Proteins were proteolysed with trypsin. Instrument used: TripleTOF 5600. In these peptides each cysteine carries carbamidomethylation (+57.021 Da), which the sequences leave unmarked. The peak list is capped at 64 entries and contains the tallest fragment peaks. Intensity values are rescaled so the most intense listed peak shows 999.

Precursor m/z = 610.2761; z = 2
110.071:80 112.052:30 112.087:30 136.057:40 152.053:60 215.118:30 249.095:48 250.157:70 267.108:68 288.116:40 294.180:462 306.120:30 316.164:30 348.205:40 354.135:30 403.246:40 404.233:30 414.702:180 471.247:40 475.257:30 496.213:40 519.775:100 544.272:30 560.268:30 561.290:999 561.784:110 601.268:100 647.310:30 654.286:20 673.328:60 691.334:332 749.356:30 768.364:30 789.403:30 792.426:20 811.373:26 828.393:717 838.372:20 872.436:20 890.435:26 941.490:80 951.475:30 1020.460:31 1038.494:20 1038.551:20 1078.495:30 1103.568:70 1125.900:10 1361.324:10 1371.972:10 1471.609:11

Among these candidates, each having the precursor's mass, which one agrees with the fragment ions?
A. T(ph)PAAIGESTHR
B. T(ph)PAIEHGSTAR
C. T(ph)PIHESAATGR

Final answer: C, T(ph)PIHESAATGR. Count of matched b and y ions: 4 for A, 4 for B and 8 for C.

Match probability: 0.99
Labelled peaks:
561.29 precursor-H3PO4 2+
828.39 y8
294.18 b3-H3PO4
691.33 y7
414.70 y8 2+
519.78 y10 2+
601.27 precursor-H2O 2+
110.07 imm(H)
941.49 y9
267.11 HE internal
673.33 y7-H2O
348.21 PIH internal
471.25 y9 2+
112.09 imm(R-NH3)
316.16 y3-NH3
475.26 y5
647.31 b6-H3PO4
789.40 b8-H3PO4
811.37 y8-NH3
890.44 b9-H3PO4
1038.55 y10